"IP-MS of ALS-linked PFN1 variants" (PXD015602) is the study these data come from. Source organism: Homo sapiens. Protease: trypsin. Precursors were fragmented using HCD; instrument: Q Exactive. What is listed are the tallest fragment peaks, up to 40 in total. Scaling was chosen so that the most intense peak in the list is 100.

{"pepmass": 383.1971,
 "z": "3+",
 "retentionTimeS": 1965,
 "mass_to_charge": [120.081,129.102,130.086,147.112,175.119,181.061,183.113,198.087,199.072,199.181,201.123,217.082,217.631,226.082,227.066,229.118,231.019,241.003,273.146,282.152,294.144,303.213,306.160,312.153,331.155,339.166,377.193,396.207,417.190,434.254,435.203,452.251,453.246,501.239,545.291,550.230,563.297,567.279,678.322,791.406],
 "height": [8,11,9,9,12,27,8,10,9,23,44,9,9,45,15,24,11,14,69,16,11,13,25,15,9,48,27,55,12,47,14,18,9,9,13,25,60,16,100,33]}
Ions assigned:
129.102: y(1)-H2O
130.086: y(1)-NH3
147.112: y(1)
201.123: int(DI-CO)
217.631: y(3)(2+)
226.082: b(2)-H2O
227.066: b(2)-NH3
229.118: int(DI)
273.146: y(4)-H2O(2+)
282.152: y(4)(2+)
303.213: y(2)
331.155: y(5)-NH3(2+)
339.166: b(3)-H2O
377.193: p-H2O(3+)
396.207: y(6)(2+)
417.190: int(EMR)
434.254: y(3)
452.251: b(4)-H2O
501.239: b(8)(2+)
563.297: y(4)
567.279: b(5)-H2O
678.322: y(5)
791.406: y(6)
Peptide matches:
  QDILDEMRK - confident, 99%
Chemical formula: C47H82N14O17S
Matched intensity: 74%
Cleavages seen: 6 of 8
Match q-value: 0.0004
Source protein: Protein enabled homolog (ENAH, Q8N8S7)
Protein's organism: Homo sapiens
Residues the ladder does not order: Q1-I3